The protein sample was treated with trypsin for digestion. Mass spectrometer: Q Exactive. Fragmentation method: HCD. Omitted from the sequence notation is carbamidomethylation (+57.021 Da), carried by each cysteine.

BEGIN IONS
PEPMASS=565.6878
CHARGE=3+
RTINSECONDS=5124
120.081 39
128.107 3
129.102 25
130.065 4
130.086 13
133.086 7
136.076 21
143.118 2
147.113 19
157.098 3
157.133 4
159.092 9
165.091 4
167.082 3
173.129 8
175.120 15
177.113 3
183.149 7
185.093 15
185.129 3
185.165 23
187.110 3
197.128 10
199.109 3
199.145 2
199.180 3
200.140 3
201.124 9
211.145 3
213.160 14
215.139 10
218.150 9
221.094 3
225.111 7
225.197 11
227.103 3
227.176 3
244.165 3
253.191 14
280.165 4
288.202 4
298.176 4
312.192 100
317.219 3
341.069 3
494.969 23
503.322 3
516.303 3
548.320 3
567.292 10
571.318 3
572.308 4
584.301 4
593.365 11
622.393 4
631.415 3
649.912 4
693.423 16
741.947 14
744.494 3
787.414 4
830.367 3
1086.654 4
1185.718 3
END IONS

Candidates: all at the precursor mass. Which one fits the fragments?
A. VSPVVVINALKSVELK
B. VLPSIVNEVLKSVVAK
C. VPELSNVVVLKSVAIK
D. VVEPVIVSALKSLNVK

B
The number of matched b and y ions is 2 for A, 13 for B, 2 for C and 2 for D.

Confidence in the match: firm, 99%
Fragment matches:
147.113  y1+
218.150  y2+
317.219  y3+
503.322  y5+
631.415  y6+
744.494  y7+
1086.654  y10+
1185.718  y11+
593.365  y11++
649.912  y12++
693.423  y13++
741.947  y14++
494.969  y14+++
213.160  b2+
129.102  y1-H2O+
130.086  y1-NH3+
200.140  y2-H2O+
201.124  y2-NH3+
185.165  a2+
280.165  int. LPS-H2O
298.176  int. LPS